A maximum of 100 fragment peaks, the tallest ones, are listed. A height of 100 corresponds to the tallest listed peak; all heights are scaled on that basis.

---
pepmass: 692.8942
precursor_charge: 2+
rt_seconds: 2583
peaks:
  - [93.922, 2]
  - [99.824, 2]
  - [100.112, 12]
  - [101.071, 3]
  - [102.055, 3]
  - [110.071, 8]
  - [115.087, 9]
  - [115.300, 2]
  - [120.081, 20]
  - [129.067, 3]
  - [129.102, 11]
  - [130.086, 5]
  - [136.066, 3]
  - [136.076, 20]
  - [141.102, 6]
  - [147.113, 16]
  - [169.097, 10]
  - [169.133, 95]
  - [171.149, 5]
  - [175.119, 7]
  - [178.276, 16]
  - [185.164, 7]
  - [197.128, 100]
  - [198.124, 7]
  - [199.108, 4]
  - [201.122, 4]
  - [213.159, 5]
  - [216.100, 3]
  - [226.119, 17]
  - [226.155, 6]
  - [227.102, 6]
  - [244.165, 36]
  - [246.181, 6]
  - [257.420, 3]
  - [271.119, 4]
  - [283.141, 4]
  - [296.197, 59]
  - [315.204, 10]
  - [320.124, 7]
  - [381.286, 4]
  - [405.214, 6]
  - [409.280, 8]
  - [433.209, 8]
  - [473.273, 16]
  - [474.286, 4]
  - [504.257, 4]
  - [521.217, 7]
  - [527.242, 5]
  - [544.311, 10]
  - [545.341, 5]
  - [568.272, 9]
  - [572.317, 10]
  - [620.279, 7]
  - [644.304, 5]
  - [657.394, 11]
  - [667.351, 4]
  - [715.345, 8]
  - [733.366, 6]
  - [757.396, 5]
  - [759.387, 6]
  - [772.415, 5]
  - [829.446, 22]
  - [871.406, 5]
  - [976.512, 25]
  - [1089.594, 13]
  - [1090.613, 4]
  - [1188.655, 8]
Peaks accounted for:
- y1, 147.11
- y2, 244.17
- y3, 315.20
- y5, 473.27
- y6, 544.31
- y7, 657.39
- y8, 772.42
- y9, 829.45
- y10, 976.51
- y11, 1089.59
- y12, 1188.66
- b2, 197.13
- b3, 296.20
- b4, 409.28
- y1-H2O, 129.10
- y1-NH3, 130.09
- y2-H2O, 226.16
- a2, 169.13
- a4, 381.29
- int(AG-CO), 101.07
- int(AG), 129.07
- int(AP-CO), 141.10
- int(AP), 169.10
- int(VL-CO), 185.16
- int(VL), 213.16
- int(FGD), 320.12
- int(LFGD), 433.21
- immonium F, 120.08
Proposed peptide: PVVLFGDLAGTAPK
Probability: 0.99
Mods: none
Elemental formula: C65H105N15O18
Monoisotopic mass: 1383.7762 Da
Mass error: -1.7 ppm
Share of listed intensity explained: 68%
Bonds covered: 11 of 13
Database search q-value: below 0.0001
Protein: Epididymis-specific alpha-mannosidase (MAN2B2, Q9Y2E5)
Protein's organism: Homo sapiens
Precursor neutral mass: 1383.774 Da
Order not fixed by the main ion series: P1-V2, G10-T11

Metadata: Source species: Homo sapiens. The sample: material: conditioned medium; strain: follower subpopulation. Enzyme: trypsin. Spectra were acquired by HCD fragmentation; the instrument was Thermo Orbitrap Fusion Lumos Tribrid.